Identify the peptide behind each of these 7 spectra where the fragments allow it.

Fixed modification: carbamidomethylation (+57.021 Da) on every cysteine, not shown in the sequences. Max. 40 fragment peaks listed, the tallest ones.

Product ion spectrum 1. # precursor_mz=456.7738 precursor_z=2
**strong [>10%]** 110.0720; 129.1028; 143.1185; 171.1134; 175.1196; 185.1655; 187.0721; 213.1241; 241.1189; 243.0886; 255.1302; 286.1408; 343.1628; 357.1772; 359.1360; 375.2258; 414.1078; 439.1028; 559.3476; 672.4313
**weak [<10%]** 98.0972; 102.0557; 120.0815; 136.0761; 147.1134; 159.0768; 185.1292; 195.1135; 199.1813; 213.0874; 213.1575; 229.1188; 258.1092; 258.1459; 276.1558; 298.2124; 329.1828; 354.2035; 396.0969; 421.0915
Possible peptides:
- [Delta:H(2)C(2)]-DVLAIVEK	0.85
Modifications: an acetaldehyde adduct on the N-terminus | Error: +0.3 ppm | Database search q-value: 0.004
Fragment matches: imm. E = 102.06, y1-H2O = 129.10, y1 = 147.11, a2 = 213.12, b2 = 241.12, y2-H2O = 258.15, y2 = 276.16, internal-LAI = 298.21, b3 = 354.20, y3 = 375.23, y5 = 559.35, y6 = 672.43

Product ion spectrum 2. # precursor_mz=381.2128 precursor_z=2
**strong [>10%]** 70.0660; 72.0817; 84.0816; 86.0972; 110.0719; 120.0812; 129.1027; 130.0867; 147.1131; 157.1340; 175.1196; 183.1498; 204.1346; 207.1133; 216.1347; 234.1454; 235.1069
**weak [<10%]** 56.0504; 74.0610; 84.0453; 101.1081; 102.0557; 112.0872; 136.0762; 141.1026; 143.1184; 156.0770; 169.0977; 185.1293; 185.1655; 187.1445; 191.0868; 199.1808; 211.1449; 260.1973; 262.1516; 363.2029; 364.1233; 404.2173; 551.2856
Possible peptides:
- PLFAEGK	0.95
Modifications: none | Molecular formula: C36H56N8O10 | Error: -1.2 ppm | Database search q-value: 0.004
Fragment matches: imm. P = 70.07, imm. E-H2O = 84.05, imm. K-NH3 = 84.08, imm. L/I = 86.10, imm. K = 101.11, imm. E = 102.06, imm. F = 120.08, y1-H2O = 129.10, y1-NH3 = 130.09, y1 = 147.11, a2 = 183.15, y2 = 204.13, b2 = 211.14, y4 = 404.22, y5 = 551.29

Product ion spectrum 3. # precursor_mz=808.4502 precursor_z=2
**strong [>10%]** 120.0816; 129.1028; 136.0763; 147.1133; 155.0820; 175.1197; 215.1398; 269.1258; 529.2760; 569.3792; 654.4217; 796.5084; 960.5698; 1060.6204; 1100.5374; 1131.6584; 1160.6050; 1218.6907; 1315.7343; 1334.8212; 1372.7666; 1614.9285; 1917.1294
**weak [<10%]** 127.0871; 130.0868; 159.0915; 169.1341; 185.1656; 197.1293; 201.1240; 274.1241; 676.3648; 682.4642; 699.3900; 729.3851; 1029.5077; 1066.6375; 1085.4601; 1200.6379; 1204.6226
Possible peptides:
- LEGPSATYNIPLALR with an M+1 precursor	0.99
Modifications: none | Molecular formula: C73H119N19O22 | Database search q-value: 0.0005
Fragment matches: internal-GP-CO = 127.09, imm. Y = 136.08, internal-GP = 155.08, y1 = 175.12, a2 = 215.14, y5 = 569.38, y6 = 682.46, y7 = 796.51, y9 = 1060.62, y10 = 1131.66, y11 = 1218.69, y12 = 1315.73, y13 = 1372.77

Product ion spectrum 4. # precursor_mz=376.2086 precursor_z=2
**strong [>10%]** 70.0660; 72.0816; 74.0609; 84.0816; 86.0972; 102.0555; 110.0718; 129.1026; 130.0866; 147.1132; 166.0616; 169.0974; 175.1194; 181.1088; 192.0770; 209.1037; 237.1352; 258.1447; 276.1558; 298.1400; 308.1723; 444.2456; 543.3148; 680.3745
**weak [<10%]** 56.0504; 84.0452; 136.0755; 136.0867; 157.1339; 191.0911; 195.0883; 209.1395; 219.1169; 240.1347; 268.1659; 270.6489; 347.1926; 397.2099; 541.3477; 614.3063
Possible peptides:
- AHVPAEK	0.99
Modifications: none | Molecular formula: C33H54N10O10 | Error: +0.3 ppm | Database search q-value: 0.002 | Termini: one end was not made by the enzyme
Fragment matches: imm. P = 70.07, imm. V = 72.08, imm. E-H2O = 84.05, imm. K-NH3 = 84.08, imm. E = 102.06, imm. H = 110.07, y1-H2O = 129.10, y1-NH3 = 130.09, y1 = 147.11, internal-PA = 169.10, a2 = 181.11, b2-H2O = 191.09, b2 = 209.10, internal-HV-CO = 209.14, internal-HV = 237.14, y2-H2O = 258.14, internal-VPA = 268.17, y2 = 276.16, internal-PAE = 298.14, b3 = 308.17, y3 = 347.19, internal-VPAE = 397.21, y4 = 444.25, y5 = 543.31, y6 = 680.37

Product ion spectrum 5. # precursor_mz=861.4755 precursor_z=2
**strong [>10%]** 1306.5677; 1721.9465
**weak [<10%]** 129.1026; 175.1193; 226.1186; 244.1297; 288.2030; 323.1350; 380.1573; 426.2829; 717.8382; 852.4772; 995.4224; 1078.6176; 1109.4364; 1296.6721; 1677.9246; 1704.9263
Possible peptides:
- LGVRPVFTAHPTEAAR	0.60
Fragment matches: y1 = 175.12, b4 = 426.28, parent-H2O 2+ = 852.48, b10 = 1078.62, y12 = 1296.67, parent = 1721.95

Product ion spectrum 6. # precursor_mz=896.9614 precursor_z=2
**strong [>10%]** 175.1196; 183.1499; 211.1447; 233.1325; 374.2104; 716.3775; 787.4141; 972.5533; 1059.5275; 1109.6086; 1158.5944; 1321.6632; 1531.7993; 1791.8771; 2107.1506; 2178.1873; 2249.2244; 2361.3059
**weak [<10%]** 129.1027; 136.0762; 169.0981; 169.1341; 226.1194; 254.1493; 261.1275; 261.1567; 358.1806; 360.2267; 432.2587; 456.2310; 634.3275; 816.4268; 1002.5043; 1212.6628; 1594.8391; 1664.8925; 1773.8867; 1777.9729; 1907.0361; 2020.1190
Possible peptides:
- M[Oxidation]LPLYVGSQAPCVVNK with an M+1 precursor	0.99
Modifications: oxidation on M1 | Molecular formula: C79H130N20O23S2 | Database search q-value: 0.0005
Fragment matches: y1-H2O = 129.10, imm. Y = 136.08, a2 = 233.13, b2 = 261.13, y2 = 261.16, b3 = 358.18, y3 = 360.23, internal-PLY = 374.21, internal-PCVV = 456.23, b5 = 634.33, y6 = 716.38, y7 = 787.41, y9 = 1002.50, y10 = 1059.53, b11-CH4SO = 1109.61, y11 = 1158.59, y12 = 1321.66, y14 = 1531.80

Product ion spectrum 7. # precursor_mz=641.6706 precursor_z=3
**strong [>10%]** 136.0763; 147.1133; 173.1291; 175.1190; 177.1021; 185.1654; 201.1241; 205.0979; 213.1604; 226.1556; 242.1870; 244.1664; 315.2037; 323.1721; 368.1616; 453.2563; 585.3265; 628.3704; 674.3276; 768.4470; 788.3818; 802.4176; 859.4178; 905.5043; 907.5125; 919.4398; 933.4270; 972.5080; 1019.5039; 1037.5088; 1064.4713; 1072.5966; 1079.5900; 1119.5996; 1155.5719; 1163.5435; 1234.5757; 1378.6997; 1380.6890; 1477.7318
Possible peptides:
- GFIKPPQHVDVCMVAPK	0.99
Modifications: only the fixed ones | Molecular formula: C87H139N23O22S2 | Error: -0.4 ppm | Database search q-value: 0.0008 | Termini: one end was not made by the enzyme
Fragment matches: y1 = 147.11, a2 = 177.10, b2 = 205.10, y2-H2O = 226.16, internal-IK = 242.19, y2 = 244.17, y3 = 315.20, internal-PPQ = 323.17, b8 2+ = 453.26, internal-PPQHVD = 674.33, b7 = 768.45, b8 = 905.50, y8 = 919.44, b10 = 1119.60, y10 = 1155.57, b12 = 1378.70, y12 = 1380.69, y13 = 1477.73

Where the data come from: Sample origin: Streptomyces rimosus subsp. rimosus. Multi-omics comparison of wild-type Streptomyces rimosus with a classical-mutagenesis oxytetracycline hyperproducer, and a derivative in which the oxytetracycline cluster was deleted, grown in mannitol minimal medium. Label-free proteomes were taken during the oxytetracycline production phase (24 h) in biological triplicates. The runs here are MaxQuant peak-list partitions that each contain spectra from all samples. Enzyme used for proteolysis: trypsin. Which instrument? Q Exactive HF. These are deconvoluted peaks, so an ion of higher charge, the precursor included, can appear at its 1+ m/z.